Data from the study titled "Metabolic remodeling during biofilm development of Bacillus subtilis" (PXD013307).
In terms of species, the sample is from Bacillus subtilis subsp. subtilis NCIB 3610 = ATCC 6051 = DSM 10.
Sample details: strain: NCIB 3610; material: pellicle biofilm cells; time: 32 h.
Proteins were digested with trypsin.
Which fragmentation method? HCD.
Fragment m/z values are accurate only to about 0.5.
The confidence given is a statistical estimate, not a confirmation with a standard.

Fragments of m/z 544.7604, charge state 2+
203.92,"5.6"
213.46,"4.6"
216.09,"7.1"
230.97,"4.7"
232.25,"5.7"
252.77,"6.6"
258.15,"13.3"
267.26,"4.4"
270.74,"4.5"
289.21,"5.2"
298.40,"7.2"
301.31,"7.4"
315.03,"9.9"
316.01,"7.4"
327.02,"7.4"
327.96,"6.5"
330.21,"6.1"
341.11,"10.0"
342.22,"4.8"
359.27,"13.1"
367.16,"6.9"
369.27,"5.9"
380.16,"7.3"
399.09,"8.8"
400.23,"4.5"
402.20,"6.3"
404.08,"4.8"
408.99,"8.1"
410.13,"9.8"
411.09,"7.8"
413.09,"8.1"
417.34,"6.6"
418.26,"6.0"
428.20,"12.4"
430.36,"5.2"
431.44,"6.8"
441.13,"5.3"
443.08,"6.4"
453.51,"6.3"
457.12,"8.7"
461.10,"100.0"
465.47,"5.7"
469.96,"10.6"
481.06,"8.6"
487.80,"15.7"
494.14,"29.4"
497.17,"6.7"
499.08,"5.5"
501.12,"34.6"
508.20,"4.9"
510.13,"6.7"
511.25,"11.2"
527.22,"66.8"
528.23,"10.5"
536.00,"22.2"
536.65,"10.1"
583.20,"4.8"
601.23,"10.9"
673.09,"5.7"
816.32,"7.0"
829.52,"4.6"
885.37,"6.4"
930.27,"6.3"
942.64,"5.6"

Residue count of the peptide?
It has 11 residues.

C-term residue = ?
It is lysine (K).

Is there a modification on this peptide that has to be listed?
No, nothing to report.

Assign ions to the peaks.
341.11,y3 +HGK
601.23,y5 +PY
816.32,y8 +GSA
408.99,y8(2+)
930.27,y9 +N
494.14,y10(2+) +G
330.21,b4
885.37,b9
399.09,b5-H2O
536.00,precursor-H2O(2+)

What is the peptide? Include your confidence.
TGNGSAPYHGK [99%]

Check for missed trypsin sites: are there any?
Zero.

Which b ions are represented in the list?
b4 and b9.